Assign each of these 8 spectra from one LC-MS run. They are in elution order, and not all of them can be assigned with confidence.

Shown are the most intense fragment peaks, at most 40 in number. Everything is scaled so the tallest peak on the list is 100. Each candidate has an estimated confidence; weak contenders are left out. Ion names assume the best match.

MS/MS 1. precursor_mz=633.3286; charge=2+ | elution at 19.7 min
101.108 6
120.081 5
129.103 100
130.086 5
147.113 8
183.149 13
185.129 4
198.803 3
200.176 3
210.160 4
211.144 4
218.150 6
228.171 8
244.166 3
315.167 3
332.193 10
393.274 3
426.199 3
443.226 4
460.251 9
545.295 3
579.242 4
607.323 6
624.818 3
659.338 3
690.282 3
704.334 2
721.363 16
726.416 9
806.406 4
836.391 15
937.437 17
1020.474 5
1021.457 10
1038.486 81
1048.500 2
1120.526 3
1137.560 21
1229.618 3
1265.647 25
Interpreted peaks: [(147.11, "y(1)"), (218.15, "y(2)"), (332.19, "y(3)"), (460.25, "y(4)"), (607.32, "y(5)"), (721.36, "y(6)"), (836.39, "y(7)"), (937.44, "y(8)"), (1038.49, "y(9)"), (1137.56, "y(10)"), (228.17, "b(2)"), (545.30, "b(5)"), (659.34, "b(6)"), (806.41, "b(7)"), (1048.50, "b(9)"), (129.10, "y(1)-H2O"), (130.09, "y(1)-NH3"), (315.17, "y(3)-NH3"), (443.23, "y(4)-NH3"), (704.33, "y(6)-NH3"), (1020.47, "y(9)-H2O"), (1021.46, "y(9)-NH3"), (1120.53, "y(10)-NH3"), (210.16, "b(2)-H2O"), (211.14, "b(2)-NH3"), (101.11, "a(1)"), (200.18, "a(2)"), (624.82, "prec-NH3++"), (1265.65, "prec"), (120.08, "imm(F)")]
Candidates, best first:
  KVTTDNFQNAK (confidence 0.99)
Monoisotopic mass: 1264.6412 Da; Source protein: DNA gyrase subunit A (gyrA, A0A0B7GWI4); Residues whose order the peaks leave open: none

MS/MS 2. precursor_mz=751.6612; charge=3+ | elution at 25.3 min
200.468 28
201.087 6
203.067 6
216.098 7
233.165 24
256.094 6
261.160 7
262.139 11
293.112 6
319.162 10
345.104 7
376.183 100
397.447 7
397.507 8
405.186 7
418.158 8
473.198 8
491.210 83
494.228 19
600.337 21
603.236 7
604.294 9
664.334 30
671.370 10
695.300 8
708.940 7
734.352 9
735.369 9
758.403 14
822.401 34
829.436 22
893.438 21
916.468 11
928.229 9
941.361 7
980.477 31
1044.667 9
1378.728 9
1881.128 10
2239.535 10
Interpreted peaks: [(494.23, "y(4)"), (664.33, "y(6)"), (735.37, "y(7)"), (822.40, "y(8)"), (893.44, "y(9)"), (980.48, "y(10)"), (203.07, "b(2)"), (418.16, "b(4)"), (603.24, "b(6)"), (405.19, "y(3)-H2O"), (600.34, "y(6)-CH4SO"), (671.37, "y(7)-CH4SO"), (758.40, "y(8)-CH4SO"), (829.44, "y(9)-CH4SO"), (916.47, "y(10)-CH4SO"), (216.10, "internal-SAG")]
Candidates, best first:
  SDQSGQQGDQNQSASAGLAEM[+15.9949]K (confidence 0.90)
Monoisotopic mass: 2251.9611 Da; Source protein: DUF6305 domain-containing protein (FUT82_07265, A0A0B7GP74); Residues whose order the peaks leave open: S1-D2, Q3-S4, G5-Q6, Q7-Q12, G17-L18, A19-K22

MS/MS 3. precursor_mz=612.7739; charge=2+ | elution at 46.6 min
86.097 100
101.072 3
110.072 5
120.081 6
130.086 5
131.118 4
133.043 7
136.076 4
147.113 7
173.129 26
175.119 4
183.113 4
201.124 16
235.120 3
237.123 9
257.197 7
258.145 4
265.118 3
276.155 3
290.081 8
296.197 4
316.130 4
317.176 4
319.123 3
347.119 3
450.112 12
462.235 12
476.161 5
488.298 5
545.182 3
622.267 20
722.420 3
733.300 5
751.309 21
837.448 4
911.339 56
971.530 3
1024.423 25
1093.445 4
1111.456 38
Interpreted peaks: [(147.11, "y(1)"), (276.16, "y(2)"), (462.24, "y(3)"), (622.27, "y(4)"), (751.31, "y(5)"), (911.34, "y(6)"), (1024.42, "y(7)"), (1111.46, "y(8)"), (201.12, "b(2)"), (130.09, "y(1)-NH3"), (258.15, "y(2)-H2O"), (733.30, "y(5)-H2O"), (1093.45, "y(8)-H2O"), (183.11, "b(2)-H2O"), (296.20, "b(3)-H2O"), (173.13, "a(2)"), (290.08, "internal-C[+57.0215]E"), (316.13, "internal-WE"), (319.12, "internal-C[+57.0215]W-CO"), (347.12, "internal-C[+57.0215]W"), (450.11, "internal-C[+57.0215]EC[+57.0215]"), (476.16, "internal-EC[+57.0215]W"), (86.10, "imm(L/I)"), (133.04, "imm(C(cam))")]
Candidates, best first:
  ISLC[+57.0215]EC[+57.0215]WEK (confidence 0.99)
Monoisotopic mass: 1223.5315 Da; Source protein: Formate--tetrahydrofolate ligase (fhs, A0A0B7GWW1); Residues whose order the peaks leave open: none

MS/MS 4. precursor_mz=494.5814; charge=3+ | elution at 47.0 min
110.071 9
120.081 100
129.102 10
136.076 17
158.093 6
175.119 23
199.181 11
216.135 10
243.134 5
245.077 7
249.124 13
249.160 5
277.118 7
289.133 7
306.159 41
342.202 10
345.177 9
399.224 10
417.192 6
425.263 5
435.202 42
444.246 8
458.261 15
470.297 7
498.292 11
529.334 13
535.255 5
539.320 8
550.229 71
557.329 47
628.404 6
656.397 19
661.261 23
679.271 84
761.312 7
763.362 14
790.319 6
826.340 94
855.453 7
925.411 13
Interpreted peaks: [(175.12, "y(1)"), (306.16, "y(2)"), (435.20, "y(3)"), (550.23, "y(4)"), (679.27, "y(5)"), (826.34, "y(6)"), (925.41, "y(7)"), (216.14, "b(2)"), (345.18, "b(3)"), (458.26, "b(4)"), (557.33, "b(5)"), (656.40, "b(6)"), (158.09, "y(1)-NH3"), (289.13, "y(2)-NH3"), (417.19, "y(3)-H2O"), (661.26, "y(5)-H2O"), (539.32, "b(5)-H2O"), (529.33, "a(5)"), (628.40, "a(6)"), (243.13, "internal-EL"), (245.08, "internal-ED"), (249.12, "internal-FE-CO"), (277.12, "internal-FE"), (342.20, "internal-ELV"), (470.30, "internal-KELV"), (120.08, "imm(F)")]
Candidates, best first:
  SKELVVFEDEMR (confidence 0.99)
Monoisotopic mass: 1480.7232 Da; Source protein: Sulfide dehydrogenase subunit beta (sudB, A0A0B7GTU7); Residues whose order the peaks leave open: S1-K2

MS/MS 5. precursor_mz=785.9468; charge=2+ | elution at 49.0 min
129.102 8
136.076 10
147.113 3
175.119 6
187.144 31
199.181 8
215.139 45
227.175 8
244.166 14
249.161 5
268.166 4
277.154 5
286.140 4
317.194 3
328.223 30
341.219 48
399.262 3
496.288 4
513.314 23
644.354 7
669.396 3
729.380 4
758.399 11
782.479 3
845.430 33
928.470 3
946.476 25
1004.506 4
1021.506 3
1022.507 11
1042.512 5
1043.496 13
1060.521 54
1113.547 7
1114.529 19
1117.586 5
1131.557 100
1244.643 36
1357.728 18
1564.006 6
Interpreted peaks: [(147.11, "y(1)"), (244.17, "y(2)"), (341.22, "y(3)"), (286.14, "b(3)"), (1004.51, "b(9)"), (1117.59, "b(10)"), (129.10, "y(1)-H2O"), (136.08, "imm(Y)")]
Candidates, best first:
  GDIYKGELQLIPPK (confidence 0.90)
Monoisotopic mass: 1569.8766 Da; Source protein: Pyruvate, phosphate dikinase (ppdK, A0A0B7GVS2); Residues whose order the peaks leave open: G1-I3, Y4-Q9
Probably mixed in: TILIANTSNMPVAAR (2+), giving y(1) 175.12, b(2) 215.14, y(3) 317.19, b(3) 328.22, y(5) 513.31, y(6) 644.35, y(7) 758.40, y(8) 845.43, y(9) 946.48, y(10) 1060.52, y(11) 1131.56, y(12) 1244.64, y(13) 1357.73

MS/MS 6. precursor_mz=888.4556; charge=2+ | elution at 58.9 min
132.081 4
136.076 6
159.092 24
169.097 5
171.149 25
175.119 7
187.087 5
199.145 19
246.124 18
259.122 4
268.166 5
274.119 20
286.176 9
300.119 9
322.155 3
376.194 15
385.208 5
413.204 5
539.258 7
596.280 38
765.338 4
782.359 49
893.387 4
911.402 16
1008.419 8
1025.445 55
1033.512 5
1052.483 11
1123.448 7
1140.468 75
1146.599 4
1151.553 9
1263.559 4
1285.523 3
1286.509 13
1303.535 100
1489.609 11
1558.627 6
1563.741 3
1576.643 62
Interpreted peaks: [(1052.48, "y(8)"), (1151.55, "y(9)"), (1563.74, "y(13)")]
Candidates, best first:
  VLPSDIVC[+57.0215]FDNQQIK (confidence 0.60)
Probably mixed in: VVSWYDNEWGYSNR (2+), giving y(1) 175.12, b(2) 199.15, b(3) 286.18, y(3) 376.19, y(4) 539.26, y(5) 596.28, y(6) 782.36, y(7) 911.40, y(8) 1025.45, y(9) 1140.47, y(10) 1303.54, y(11) 1489.61, y(12) 1576.64

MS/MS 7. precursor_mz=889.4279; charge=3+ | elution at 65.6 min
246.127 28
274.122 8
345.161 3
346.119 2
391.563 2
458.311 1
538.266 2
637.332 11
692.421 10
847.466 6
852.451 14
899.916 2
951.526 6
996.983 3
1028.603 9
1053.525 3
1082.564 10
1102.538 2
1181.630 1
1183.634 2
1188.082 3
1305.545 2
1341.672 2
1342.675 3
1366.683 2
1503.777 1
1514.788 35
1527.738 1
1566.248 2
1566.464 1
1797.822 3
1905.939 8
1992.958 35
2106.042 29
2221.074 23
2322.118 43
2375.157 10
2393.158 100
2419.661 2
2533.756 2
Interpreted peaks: [(1028.60, "y(8)"), (1514.79, "y(12)"), (1905.94, "y(15)"), (1992.96, "y(16)"), (996.98, "y(16)++"), (2106.04, "y(17)"), (1053.53, "y(17)++"), (2221.07, "y(18)"), (2322.12, "y(19)"), (2393.16, "y(20)"), (274.12, "b(2)"), (345.16, "b(3)"), (1183.63, "y(10)-NH3"), (2375.16, "y(20)-H2O"), (1188.08, "y(20)-H2O++"), (246.13, "a(2)")]
Candidates, best first:
  C[+57.0215]IATDISEFDWQGDRPLNYPLR (confidence 0.90)
Monoisotopic mass: 2665.2595 Da; Source protein: Glycogen debranching protein GlgX (glgX, A0A0B7GWI8); Residues whose order the peaks leave open: C1-I2, E8-D10, W11-D14, R15-R22

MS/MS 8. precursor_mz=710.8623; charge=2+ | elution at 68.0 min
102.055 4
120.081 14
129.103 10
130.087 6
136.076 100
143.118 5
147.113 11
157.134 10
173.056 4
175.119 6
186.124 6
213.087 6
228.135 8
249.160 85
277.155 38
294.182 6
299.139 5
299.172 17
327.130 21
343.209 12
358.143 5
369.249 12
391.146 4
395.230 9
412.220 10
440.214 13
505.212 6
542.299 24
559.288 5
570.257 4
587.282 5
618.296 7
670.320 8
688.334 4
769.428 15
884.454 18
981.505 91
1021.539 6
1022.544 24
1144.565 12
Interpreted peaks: [(147.11, "y(1)"), (294.18, "y(2)"), (395.23, "y(3)"), (542.30, "y(4)"), (769.43, "y(6)"), (884.45, "y(7)"), (981.51, "y(8)"), (1144.57, "y(9)"), (277.16, "b(2)"), (440.21, "b(3)"), (129.10, "y(1)-H2O"), (130.09, "y(1)-NH3"), (249.16, "a(2)"), (412.22, "a(3)"), (213.09, "internal-PD"), (228.14, "internal-NI"), (327.13, "internal-PDN"), (587.28, "internal-PDNIF"), (688.33, "internal-PDNIFT"), (120.08, "imm(F)"), (136.08, "imm(Y)")]
Candidates, best first:
  LYYPDNIFTFK (confidence 0.99)
Monoisotopic mass: 1419.7075 Da; Source protein: TrkA N-terminal domain protein (FUT82_11410, A0A0B7GW98); Residues whose order the peaks leave open: L1-Y2, N6-I7

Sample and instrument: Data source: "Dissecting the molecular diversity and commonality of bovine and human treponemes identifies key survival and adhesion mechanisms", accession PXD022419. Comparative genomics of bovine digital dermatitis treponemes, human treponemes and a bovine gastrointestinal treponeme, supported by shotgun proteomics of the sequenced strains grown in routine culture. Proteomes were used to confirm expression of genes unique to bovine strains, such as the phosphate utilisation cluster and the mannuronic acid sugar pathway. Experimental condition: organism: Treponema phagedenis; material: cell pellet. Peptides were produced with trypsin as the protease. Instrument for these spectra: Q Exactive.